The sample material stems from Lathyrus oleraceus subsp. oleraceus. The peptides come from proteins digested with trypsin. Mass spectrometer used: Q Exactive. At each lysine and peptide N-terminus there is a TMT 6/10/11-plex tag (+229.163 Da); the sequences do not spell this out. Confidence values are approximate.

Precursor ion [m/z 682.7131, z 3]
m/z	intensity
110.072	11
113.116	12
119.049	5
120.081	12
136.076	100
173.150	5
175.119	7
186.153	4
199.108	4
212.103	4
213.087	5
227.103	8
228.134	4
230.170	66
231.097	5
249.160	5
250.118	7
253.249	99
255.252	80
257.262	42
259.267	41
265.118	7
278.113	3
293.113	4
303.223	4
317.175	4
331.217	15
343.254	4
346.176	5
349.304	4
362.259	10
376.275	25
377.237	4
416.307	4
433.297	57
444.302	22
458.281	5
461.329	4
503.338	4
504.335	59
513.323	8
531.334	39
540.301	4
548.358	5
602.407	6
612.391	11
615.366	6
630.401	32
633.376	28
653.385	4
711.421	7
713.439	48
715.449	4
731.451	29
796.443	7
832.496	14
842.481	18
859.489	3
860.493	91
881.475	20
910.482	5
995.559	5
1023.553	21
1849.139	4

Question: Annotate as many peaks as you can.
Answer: 376.28 y1+ | 433.30 y2+ | 504.34 y3+ | 633.38 y4+ | 796.44 y5+ | 910.48 y6+ | 331.22 b1+ | 444.30 b2+ | 531.33 b3+ | 630.40 b4+ | 731.45 b5+ | 860.49 b6+ | 1023.55 b7+ | 615.37 y4-H2O+ | 513.32 b3-H2O+ | 612.39 b4-H2O+ | 713.44 b5-H2O+ | 842.48 b6-H2O+ | 303.22 a1+ | 416.31 a2+ | 503.34 a3+ | 602.41 a4+ | 832.50 a6+ | 995.56 a7+ | 213.09 internal TE-H2O | 228.13 internal LN | 231.10 internal TE | 250.12 internal NY-CO | 265.12 internal EY-CO | 278.11 internal NY | 293.11 internal EY | 136.08 Imm-Y | 230.17 tag ion

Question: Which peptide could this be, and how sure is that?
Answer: TISVTEYLNYEAGK (confidence 0.99)

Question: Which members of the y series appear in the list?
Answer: y1, y2, y3, y4, y5 and y6.